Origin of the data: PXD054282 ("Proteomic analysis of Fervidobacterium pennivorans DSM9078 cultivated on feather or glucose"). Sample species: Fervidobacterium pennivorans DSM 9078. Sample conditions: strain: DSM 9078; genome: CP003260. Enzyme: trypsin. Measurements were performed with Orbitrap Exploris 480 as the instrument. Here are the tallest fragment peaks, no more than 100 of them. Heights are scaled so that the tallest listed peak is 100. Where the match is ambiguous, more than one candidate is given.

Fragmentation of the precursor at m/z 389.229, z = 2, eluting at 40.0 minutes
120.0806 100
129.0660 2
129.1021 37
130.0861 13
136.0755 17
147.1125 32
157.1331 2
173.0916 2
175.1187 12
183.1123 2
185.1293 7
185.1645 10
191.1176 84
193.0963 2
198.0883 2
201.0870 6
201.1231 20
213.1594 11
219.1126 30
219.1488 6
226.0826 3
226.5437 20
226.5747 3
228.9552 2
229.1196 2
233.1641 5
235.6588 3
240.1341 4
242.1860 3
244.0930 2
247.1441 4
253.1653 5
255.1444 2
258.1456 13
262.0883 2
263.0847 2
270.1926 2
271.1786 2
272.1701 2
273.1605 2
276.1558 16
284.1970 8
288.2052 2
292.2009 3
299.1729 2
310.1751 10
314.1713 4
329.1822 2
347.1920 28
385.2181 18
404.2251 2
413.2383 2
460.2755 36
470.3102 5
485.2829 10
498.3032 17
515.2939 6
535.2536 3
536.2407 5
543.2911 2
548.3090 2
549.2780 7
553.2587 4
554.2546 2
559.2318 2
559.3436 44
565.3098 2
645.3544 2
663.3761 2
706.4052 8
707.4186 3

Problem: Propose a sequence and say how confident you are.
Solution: AFVLAEK (prob. 99%)

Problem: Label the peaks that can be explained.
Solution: imm. F at 120.08 | y_1-H2O at 129.10 | y_1-NH3 at 130.09 | y_1 at 147.11 | int LA-CO at 157.13 | int AE-CO at 173.09 | int LA at 185.13 | int VL-CO at 185.16 | a_2 at 191.12 | int AE at 201.09 | int VL at 213.16 | b_2 at 219.11 | int FV-CO at 219.15 | int FV at 247.14 | y_2-H2O at 258.15 | y_2 at 276.16 | int VLA at 284.20 | int LAE at 314.17 | y_3-H2O at 329.18 | y_3 at 347.19 | int VLAE at 413.24 | y_4 at 460.28 | y_5 at 559.34 | y_6 at 706.41

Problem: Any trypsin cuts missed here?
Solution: No, none.

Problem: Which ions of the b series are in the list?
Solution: b2.

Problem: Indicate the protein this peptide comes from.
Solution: 2-oxoacid:ferredoxin oxidoreductase, gamma subunit (Ferpe_1136, H9UCJ4), residues 27 to 33.

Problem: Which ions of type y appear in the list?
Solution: y1, y2, y3, y4, y5 and y6.